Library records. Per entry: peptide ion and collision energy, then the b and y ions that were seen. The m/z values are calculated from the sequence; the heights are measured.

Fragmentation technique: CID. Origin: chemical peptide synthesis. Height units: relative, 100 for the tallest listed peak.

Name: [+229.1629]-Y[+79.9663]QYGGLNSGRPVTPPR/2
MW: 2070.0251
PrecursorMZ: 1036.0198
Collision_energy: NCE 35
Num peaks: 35
369.224 67 y3
470.272 14 y4
473.200 11 b1
569.341 1 y5
601.258 16 b2
625.852 1 y12++
654.363 7 y13++
666.393 99 y6
735.894 20 y14++
751.853 2 b11++
764.322 13 b3
799.924 28 y15++
801.387 4 b12++
821.343 18 b4
822.494 11 y7
851.911 6 b13++
878.365 18 b5
879.516 28 y8
900.438 9 b14++
948.964 37 b15++
966.548 100 y9
991.449 36 b6
1080.591 17 y10
1105.492 21 b7
1193.675 4 y11
1249.545 6 b9
1250.696 13 y12
1307.718 23 y13
1405.646 65 b10
1470.781 11 y14
1598.840 2 y15
1601.767 27 b12
1702.815 7 b13
1799.868 5 b14
1896.921 5 b15

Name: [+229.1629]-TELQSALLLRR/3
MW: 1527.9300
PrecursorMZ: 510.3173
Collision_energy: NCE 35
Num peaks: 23
175.119 19 y1
279.198 4 y4++
331.220 5 y2
335.740 7 y5++
371.258 8 y6++
414.774 7 y7++
444.304 15 y3
460.260 29 b2
478.804 9 y8++
535.346 39 y9++
557.388 12 y4
573.345 22 b3
599.866 9 y10++
670.472 8 y5
677.916 100 b10++
701.403 14 b4
741.509 2 y6
788.435 6 b5
828.541 2 y7
859.472 15 b6
972.556 8 b7
1085.640 4 b8
1198.724 2 y10

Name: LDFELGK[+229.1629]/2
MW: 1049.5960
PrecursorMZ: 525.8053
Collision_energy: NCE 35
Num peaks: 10
229.118 2 b2
376.276 19 y1
411.750 19 y5++
433.297 100 y2
469.263 1 y6++
505.229 39 b4
546.381 42 y3
618.313 47 b5
675.335 18 b6
822.492 3 y5

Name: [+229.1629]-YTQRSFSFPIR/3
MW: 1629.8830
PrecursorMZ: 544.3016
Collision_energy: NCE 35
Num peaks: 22
175.119 16 y1
288.203 3 y2
385.256 15 y3
389.724 22 b4++
393.234 6 b1
427.232 1 y7++
433.240 22 b5++
494.281 13 b2
505.283 5 y8++
506.774 6 b6++
532.324 24 y4
550.290 11 b7++
569.312 3 y9++
619.356 30 y5
622.340 11 b3
623.825 86 b8++
672.351 81 b9++
728.893 100 b10++
766.425 14 y6
853.457 20 y7
1099.573 1 b7
1246.642 3 b8

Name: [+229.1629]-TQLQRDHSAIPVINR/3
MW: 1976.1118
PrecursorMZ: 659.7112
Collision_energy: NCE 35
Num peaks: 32
289.162 9 y2
299.687 1 y5++
331.218 3 b1
402.246 2 y3
428.764 10 b5++
459.276 7 b2
486.277 100 b6++
501.314 3 y4
503.793 3 y9++
554.807 10 b7++
561.307 2 y10++
572.361 8 b3
598.367 64 y5
633.841 43 b9++
639.357 15 y11++
690.383 70 b10++
700.419 6 b4
703.387 8 y12++
711.451 8 y6
738.910 11 b11++
759.929 7 y13++
782.488 14 y7
788.444 29 b12++
823.958 11 y14++
844.986 8 b13++
856.520 2 b5
869.520 15 y8
902.007 20 b14++
971.547 4 b6
1006.579 40 y9
1121.606 5 y10
1379.759 4 b10